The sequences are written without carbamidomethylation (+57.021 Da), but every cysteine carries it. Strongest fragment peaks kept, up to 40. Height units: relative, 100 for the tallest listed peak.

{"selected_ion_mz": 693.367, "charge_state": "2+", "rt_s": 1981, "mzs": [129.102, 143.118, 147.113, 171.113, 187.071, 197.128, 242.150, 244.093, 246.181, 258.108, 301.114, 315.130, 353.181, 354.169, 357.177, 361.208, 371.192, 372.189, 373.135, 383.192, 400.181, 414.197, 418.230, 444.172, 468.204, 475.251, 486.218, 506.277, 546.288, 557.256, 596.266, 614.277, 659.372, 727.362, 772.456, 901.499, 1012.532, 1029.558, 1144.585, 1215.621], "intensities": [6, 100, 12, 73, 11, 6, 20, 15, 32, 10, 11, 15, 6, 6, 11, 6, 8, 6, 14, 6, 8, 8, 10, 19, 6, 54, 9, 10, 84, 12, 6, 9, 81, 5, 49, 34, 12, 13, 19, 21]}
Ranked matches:
* GIADQEIIAGGDVK [99%]
Molecular formula: C59H100N16O22 | Calculated monoisotopic mass: 1384.7198 Da | Bonds covered: 12 of 13
Ion assignments:
147.11  y1 +K
246.18  y2 +V
361.21  y3 +D
418.23  y4 +G
475.25  y5 +G
546.29  y6 +A
659.37  y7 +I
772.46  y8 +I
901.50  y9 +E
1029.56  y10 +Q
1144.59  y11 +D
1215.62  y12 +A
171.11  b2 +GI
242.15  b3 +A
357.18  b4 +D
614.28  b6 +QE
727.36  b7 +I
129.10  y1-H2O
1012.53  y10-NH3
506.28  y10-H2O²⁺
468.20  b5-NH3
596.27  b6-H2O
143.12  a2
187.07  int. AD
244.09  int. DQ
258.11  int. QE
301.11  int. AGGD
315.13  int. ADQ
353.18  int. QEI-H2O
371.19  int. QEI
373.14  int. DQE
444.17  int. ADQE
486.22  int. DQEI

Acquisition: Sample details: run type: standard. Spectra were acquired by HCD fragmentation. No biological sample was used; the peptides were synthesised.